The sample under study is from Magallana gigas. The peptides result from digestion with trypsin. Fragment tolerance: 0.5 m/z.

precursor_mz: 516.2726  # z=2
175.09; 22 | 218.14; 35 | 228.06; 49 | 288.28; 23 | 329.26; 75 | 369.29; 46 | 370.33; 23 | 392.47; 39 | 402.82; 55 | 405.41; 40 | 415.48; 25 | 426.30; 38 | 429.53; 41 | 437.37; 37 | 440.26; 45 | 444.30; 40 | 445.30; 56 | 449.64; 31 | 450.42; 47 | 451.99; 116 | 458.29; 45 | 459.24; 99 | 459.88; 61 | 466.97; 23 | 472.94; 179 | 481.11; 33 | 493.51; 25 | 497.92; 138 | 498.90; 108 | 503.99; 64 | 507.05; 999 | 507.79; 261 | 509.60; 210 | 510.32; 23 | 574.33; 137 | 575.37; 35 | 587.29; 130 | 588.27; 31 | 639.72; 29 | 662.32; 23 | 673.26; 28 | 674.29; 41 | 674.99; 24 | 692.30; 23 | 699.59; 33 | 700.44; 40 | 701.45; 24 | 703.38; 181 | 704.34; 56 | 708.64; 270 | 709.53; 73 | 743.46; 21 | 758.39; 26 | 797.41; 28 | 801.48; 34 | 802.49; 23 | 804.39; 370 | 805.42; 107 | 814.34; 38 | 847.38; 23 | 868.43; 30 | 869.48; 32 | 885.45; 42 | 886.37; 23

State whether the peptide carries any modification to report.
No modifications to list.

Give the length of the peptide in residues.
10 residues long.

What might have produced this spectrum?
GGITEENLAK - confident

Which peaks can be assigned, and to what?
y2 = 218.14, y4 = 445.30, y5 = 574.33, y6 = 703.38, y7 = 804.39, y8(2+) = 459.24, b3 = 228.06, b4 = 329.26, b5 = 458.29, b6 = 587.29, b8 = 814.34, b9 = 885.45, b5-18 = 440.26, b8-17 = 797.41, b9-17 = 868.43, parent-18(2+) = 507.05, y5 iso1 = 575.37, b6 iso1 = 588.27, y6 iso1 = 704.34, y7 iso1 = 805.42, b9 iso1 = 886.37

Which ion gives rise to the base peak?
m/z 507.05 corresponds to parent-18(2+), i.e. the whole peptide after loss of water.

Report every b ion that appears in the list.
b3, b4, b5, b6, b8 and b9.

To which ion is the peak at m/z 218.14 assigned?
Assignment for m/z 218.14: y2, i.e. the last 2 residues (AK), charge 1+.

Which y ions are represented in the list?
y2, y4, y5, y6, y7 and y8.